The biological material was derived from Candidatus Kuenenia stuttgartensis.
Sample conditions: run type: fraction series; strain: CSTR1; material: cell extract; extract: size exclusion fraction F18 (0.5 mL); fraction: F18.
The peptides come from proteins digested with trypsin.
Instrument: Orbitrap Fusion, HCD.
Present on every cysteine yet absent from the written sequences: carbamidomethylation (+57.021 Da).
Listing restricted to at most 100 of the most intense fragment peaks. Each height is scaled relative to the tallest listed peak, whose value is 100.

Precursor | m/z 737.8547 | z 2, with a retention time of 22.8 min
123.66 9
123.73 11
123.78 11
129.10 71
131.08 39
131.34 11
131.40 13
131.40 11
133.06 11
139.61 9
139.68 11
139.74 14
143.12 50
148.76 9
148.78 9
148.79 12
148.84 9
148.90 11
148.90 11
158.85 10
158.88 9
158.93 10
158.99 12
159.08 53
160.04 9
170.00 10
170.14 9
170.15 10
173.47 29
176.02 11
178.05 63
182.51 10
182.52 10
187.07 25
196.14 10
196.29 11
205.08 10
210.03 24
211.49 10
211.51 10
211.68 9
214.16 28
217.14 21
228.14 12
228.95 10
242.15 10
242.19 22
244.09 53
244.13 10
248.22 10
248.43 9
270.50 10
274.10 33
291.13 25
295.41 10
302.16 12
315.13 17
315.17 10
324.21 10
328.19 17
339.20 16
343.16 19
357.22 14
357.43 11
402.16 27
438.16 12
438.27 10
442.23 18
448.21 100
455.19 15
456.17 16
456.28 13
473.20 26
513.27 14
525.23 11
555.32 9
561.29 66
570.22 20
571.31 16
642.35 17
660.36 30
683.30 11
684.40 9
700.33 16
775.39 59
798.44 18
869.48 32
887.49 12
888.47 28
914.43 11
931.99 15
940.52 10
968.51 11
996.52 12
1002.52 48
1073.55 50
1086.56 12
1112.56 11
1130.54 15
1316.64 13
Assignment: SADQANLDVLKDAD (99%)
Theoretical neutral mass: 1473.6947 Da
Mass error: +0.1 ppm
Explained intensity: 43%
Cleavages seen: 10 of 13
From protein: Chaperone protein HtpG (HtpG, Q1PZN3)
Position in protein: 473-486
Neutral mass: 1473.695 Da
Peptide ends: one end was not made by the enzyme
Ions assigned: 131.08 -> a2, 159.08 -> b2, 187.07 -> y2-H2O, 205.08 -> y2, 274.10 -> b3, 315.13 -> internal ADQ, 315.17 -> internal KDA, 328.19 -> internal LDV, 343.16 -> internal NLD, 357.22 -> internal LKD, 402.16 -> b4, 442.23 -> internal NLDV, 448.21 -> y4, 455.19 -> b5-H2O, 456.17 -> b5-NH3, 456.28 -> internal DVLK, 473.20 -> b5, 561.29 -> y5, 570.22 -> b6-NH3, 642.35 -> y6-H2O, 660.36 -> y6, 683.30 -> b7-NH3, 700.33 -> b7, 775.39 -> y7, 888.47 -> y8, 914.43 -> b9, 1002.52 -> y9, 1073.55 -> y10, 1316.64 -> y12